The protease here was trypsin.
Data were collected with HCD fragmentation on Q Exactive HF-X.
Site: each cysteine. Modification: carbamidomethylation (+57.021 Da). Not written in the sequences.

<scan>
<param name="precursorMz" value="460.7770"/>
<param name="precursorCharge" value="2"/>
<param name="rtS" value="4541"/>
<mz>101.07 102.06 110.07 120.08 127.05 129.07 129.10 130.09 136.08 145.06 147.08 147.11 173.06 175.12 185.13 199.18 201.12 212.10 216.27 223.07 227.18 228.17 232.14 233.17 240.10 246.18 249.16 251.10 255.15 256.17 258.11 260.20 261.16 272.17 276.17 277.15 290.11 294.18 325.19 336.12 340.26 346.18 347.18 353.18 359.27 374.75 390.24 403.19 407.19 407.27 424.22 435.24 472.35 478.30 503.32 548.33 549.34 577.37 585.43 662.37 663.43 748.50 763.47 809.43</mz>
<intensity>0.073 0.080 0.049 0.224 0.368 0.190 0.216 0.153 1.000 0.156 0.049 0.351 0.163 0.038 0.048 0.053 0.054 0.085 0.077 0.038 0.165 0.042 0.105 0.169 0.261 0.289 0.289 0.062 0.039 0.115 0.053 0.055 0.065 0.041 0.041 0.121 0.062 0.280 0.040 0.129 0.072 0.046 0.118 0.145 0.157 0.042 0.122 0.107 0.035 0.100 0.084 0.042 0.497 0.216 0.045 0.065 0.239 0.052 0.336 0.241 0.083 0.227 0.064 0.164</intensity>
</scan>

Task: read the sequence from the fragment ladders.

Precursor m/z 460.7770 at 2+ works out to 919.539 Da neutral mass.

Reading the y ions from the C-terminus, with water plus a proton (19.018) as the start:
y1 147.11: +128.09 = K
y2 246.18: +99.07 = V
y3 359.27: +113.09 = L/I
y4 472.35: +113.08 = L/I
y5 585.43: +113.08 = L/I
y6 748.50: +163.07 = Y
Difference between MH+ and the last y ion: 172.05 = perhaps D + G (order unknown)

b series from the N-terminal end, starting value H+ (1.007):
b2 173.06: +172.05 = perhaps D + G (order unknown)
b3 336.12: +163.06 = Y

These singly charged ions give only part of the sequence: [172.05 Da]YLLLVK. Read L as L or I.

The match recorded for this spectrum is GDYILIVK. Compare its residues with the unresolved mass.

172.05 = GD (calculated 172.048)
Calculated mass 919.538 Da; observed 919.539 Da.

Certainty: 99%
Interpreted peaks:
y1-H2O 129.10
y1-NH3 130.09
Y immonium 136.08
a2 145.06
y1 147.11
b2 173.06
y2-H2O 228.17
y2 246.18
b3 336.12
int(ILI) 340.26
y3 359.27
y6^2+ 374.75
int(YIL) 390.24
y4 472.35
int(YILI) 503.32
y5 585.43
y6 748.50